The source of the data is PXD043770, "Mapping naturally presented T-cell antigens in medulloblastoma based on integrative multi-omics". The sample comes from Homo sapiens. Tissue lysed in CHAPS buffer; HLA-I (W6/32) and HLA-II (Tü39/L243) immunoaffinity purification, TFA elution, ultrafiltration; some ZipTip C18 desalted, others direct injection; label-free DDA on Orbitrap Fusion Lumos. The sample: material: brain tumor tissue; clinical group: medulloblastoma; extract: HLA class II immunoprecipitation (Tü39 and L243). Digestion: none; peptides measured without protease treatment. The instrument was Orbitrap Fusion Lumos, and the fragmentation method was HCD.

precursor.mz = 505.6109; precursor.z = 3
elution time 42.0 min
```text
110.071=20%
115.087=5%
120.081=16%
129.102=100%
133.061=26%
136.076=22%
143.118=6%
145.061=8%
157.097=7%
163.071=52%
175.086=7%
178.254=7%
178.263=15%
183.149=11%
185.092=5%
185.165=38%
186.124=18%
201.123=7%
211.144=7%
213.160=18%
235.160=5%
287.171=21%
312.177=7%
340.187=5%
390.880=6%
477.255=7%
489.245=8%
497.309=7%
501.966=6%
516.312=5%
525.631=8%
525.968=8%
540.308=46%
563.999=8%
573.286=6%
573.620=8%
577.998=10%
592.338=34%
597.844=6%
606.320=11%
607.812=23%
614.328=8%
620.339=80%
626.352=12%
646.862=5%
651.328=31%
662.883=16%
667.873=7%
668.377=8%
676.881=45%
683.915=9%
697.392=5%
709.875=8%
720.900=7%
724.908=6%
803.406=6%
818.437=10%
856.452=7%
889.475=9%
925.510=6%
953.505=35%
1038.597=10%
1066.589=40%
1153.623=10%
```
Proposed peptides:
1. TGKPIEASIRGELSG - fairly high
Chemical formula: C64H111N19O23 | Monoisotopic mass: 1513.8100 Da | Error: +0.6 ppm | Backbone bonds with an ion: 6 of 14 | Protein: Annexin A6 (ANXA6, P08133)
Fragment matches: y2-H2O 145.061, y2 163.071, b3 287.171, internal-PIE 340.187, b5 497.309, y12-NH3++ 606.320, b12++ 620.339, b6 626.352, b13-H2O++ 667.873, b13-H2O++ 13C 668.377, b13++ 676.881, b7 697.392, y8 818.437, y9 889.475